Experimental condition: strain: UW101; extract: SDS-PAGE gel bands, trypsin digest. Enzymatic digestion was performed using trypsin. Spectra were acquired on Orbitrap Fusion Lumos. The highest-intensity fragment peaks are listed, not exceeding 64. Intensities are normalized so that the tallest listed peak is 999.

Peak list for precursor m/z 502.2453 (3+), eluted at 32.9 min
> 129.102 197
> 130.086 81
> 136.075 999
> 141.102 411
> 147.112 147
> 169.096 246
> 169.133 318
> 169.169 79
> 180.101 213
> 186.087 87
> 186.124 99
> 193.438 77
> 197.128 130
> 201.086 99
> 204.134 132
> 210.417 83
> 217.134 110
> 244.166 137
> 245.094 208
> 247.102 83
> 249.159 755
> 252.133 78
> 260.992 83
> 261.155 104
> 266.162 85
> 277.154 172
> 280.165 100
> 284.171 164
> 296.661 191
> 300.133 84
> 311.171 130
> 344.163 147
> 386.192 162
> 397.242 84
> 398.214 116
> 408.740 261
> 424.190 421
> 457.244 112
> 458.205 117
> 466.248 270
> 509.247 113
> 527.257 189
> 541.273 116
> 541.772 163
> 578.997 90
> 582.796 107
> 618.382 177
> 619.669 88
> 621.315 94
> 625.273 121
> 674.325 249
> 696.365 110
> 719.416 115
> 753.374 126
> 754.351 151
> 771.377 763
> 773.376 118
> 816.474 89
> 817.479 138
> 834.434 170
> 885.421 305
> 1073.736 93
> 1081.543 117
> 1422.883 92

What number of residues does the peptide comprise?
It contains 12 residues.

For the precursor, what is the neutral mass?
1503.714 Da [(m/z − 1.00728) × 3].

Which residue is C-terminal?
K, lysine.

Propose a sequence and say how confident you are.
YIM[Oxidation]PVNPFENHK
Chance of being right: 0.99
Other candidates: none found

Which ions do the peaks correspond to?
129.102 = y1-18 | 130.086 = y1-17 | 136.075 = immonium Y | 147.112 = y1 | 169.133 = internal PV-28 | 197.128 = internal PV | 245.094 = internal M[Oxidation]P | 249.159 = a2 | 266.162 = y2-18 | 277.154 = b2 | 284.171 = y2 | 311.171 = internal PVN | 344.163 = internal M[Oxidation]PV | 386.192 = y6^2 | 398.214 = y3 | 424.190 = b3 | 457.244 = b4-64 | 458.205 = internal M[Oxidation]PVN | 509.247 = y4-18 | 527.257 = y4 | 541.273 = y9^2 | 625.273 = internal PFENH | 674.325 = y5 | 753.374 = y6-18 | 754.351 = y6-17 | 771.377 = y6 | 885.421 = y7 | 1081.543 = y9